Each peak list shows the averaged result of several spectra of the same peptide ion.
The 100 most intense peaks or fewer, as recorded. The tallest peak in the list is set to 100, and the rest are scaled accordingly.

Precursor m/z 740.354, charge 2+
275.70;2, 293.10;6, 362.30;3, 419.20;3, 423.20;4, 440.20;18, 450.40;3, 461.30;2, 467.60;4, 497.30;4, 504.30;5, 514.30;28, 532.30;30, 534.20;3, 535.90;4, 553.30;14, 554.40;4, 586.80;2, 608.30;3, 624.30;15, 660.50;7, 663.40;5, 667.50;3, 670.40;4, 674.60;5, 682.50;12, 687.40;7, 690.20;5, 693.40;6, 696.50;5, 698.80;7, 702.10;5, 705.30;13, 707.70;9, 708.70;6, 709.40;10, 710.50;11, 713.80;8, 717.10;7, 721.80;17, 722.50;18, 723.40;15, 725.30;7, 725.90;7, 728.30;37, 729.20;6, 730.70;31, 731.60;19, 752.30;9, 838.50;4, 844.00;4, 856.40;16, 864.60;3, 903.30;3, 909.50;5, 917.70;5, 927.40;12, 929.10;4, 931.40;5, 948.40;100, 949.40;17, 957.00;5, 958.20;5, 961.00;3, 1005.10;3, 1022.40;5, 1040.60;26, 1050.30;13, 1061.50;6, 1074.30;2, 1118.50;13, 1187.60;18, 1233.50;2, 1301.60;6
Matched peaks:
y2 +NC(+57.02) 293.10
y3 +M(+15.99) 440.20
y4 +I 553.30
y5 +A 624.30
y6 +Q 752.30
y8 +PV 948.40
y9 +L 1061.50
y10 +G 1118.50
b3 +M(+15.99)TL 362.30
b4 +G 419.20
b5 +L 532.30
b7 +PV 728.30
b8 +Q 856.40
b9 +A 927.40
b10 +I 1040.60
b11 +M(+15.99) 1187.60
b12 +N 1301.60
y8-NH3 931.40
b5-H2O 514.30
b7-H2O 710.50
b8-H2O 838.50
b9-H2O 909.50
a5 504.30
y4 13C 554.40
b7 13C 729.20
y8 13C 949.40
Peptide: M(+15.99)TLGLPVQAIM(+15.99)NC(+57.02) (prob. 99%)
Chemical formula: C61H106N16O20S3
Calculated monoisotopic mass: 1478.6931 Da
Backbone bonds with an ion: 9 of 12

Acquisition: The analysed material came from Schizosaccharomyces pombe. The method of fragmentation was CID. Low-resolution MS/MS; allow 0.5 m/z on fragment masses.